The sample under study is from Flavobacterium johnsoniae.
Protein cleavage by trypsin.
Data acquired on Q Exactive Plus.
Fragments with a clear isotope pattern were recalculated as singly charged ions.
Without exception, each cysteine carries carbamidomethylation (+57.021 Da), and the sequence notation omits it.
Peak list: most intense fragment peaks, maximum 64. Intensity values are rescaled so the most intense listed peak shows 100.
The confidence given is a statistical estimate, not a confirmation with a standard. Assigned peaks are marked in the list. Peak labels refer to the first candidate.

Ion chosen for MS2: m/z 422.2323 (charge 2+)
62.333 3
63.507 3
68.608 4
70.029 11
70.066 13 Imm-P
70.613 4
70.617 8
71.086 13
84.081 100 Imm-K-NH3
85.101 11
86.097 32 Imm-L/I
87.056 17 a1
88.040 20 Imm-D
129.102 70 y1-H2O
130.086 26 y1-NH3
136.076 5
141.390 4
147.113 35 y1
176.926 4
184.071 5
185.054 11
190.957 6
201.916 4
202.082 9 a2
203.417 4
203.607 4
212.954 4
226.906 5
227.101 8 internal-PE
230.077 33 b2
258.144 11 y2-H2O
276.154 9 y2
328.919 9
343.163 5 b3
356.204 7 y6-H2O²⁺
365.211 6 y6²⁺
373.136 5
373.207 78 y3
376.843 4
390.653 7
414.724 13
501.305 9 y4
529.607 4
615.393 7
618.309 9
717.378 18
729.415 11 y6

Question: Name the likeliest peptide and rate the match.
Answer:
1. NDLKPEK, 0.99

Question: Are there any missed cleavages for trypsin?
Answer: It has none.

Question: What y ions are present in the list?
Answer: y1, y2, y3, y4 and y6.